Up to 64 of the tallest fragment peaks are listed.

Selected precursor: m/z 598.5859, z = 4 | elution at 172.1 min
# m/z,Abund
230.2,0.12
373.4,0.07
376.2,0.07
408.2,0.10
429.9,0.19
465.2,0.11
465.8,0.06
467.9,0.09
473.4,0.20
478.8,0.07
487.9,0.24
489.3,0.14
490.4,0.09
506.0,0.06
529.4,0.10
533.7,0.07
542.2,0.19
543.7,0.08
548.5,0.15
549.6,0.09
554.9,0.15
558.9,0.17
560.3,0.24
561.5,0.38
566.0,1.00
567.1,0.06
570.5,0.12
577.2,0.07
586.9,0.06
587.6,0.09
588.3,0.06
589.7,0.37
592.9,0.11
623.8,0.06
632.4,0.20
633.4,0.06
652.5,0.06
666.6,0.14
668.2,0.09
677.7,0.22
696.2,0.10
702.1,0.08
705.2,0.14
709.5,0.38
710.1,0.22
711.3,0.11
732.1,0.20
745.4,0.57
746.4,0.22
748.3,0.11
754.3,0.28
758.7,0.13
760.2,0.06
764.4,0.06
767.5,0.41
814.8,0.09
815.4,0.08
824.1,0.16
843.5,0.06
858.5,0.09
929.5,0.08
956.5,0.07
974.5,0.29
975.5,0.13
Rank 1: [TMT6plex]-WSELLAMK[TMT6plex]PLHAGHTEL - 0.99
Mods: a TMT 6/10/11-plex tag on the N-terminus and a TMT 6/10/11-plex tag on K8 | Theoretical neutral mass: 2390.3186 Da | Precursor mass error: -1.7 ppm | Matched intensity: 40% | Precursor neutral mass: 2390.314 Da | Peptide ends: one end was not made by the enzyme
Fragment annotation: [(764.4, "y7"), (974.5, "y9"), (487.9, "y9^2+"), (666.6, "y10^2+"), (732.1, "y11^2+"), (767.5, "y12^2+"), (824.1, "y13^2+"), (587.6, "y14^3+"), (632.4, "b3"), (745.4, "b4"), (858.5, "b5"), (929.5, "b6"), (709.5, "b8^2+"), (814.8, "b10^2+"), (677.7, "b14^3+"), (754.3, "b16^3+"), (956.5, "y9-H2O"), (478.8, "y9-H2O^2+"), (633.4, "b3 13C"), (746.4, "b4 13C"), (975.5, "y9 13C")]

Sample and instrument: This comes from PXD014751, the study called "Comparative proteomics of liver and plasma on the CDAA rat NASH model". Sample source (organism): Rattus norvegicus. Conditions of this sample: strain: Han Wistar (RjHan:WI); time: 12 weeks on diet; diet: CDAA and CSAA animals mixed in one TMT plex. The peptides result from digestion with trypsin. Measured on Orbitrap Fusion Lumos (CID). Fragment masses are of low resolution, good to about 0.5 m/z.